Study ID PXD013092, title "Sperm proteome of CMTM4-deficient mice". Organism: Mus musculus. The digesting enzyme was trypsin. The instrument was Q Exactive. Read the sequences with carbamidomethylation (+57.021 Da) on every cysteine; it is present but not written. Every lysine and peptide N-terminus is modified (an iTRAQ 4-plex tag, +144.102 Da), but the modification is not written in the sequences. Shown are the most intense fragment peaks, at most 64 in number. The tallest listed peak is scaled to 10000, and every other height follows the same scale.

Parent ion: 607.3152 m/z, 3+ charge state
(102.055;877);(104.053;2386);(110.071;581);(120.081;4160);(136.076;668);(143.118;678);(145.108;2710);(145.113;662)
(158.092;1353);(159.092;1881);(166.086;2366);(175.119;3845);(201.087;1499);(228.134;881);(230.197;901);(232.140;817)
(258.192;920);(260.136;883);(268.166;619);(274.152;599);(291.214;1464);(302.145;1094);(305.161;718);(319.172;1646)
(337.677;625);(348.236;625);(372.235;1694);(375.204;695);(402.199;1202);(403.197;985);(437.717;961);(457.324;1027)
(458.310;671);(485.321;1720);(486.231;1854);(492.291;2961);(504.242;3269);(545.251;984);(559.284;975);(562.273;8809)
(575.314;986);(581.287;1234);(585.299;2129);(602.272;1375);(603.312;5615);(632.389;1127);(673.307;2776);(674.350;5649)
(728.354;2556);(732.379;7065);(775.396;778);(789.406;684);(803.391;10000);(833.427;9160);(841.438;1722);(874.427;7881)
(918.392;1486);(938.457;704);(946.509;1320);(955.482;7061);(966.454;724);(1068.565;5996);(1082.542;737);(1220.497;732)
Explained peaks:
175.12	y1+
232.14	y2+
319.17	y3+
562.27	y5+
732.38	y7+
833.43	y8+
946.51	y9+
274.15	b1+
403.20	b2+
504.24	b3+
603.31	b4+
674.35	b5+
803.39	b6+
874.43	b7+
158.09	y1-NH3+
302.15	y3-NH3+
545.25	y5-NH3+
486.23	b3-H2O+
585.30	b4-H2O+
375.20	a2+
575.31	a4+
775.40	a6+
201.09	int. AE
228.13	int. GLG
102.06	Imm-E
159.09	Imm-W
145.11	tag ion
Match: EETVAEAITGLGWSGR (confidence 99%)
Molecular formula: C76[13C]3H126N21[15N]O27
Share of listed intensity explained: 59%
Backbone bonds with an ion: 13 of 15
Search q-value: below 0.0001
Species: Mus musculus
Measured neutral mass: 1818.924 Da
Residues the ladder does not order: G10-L11, G12-W13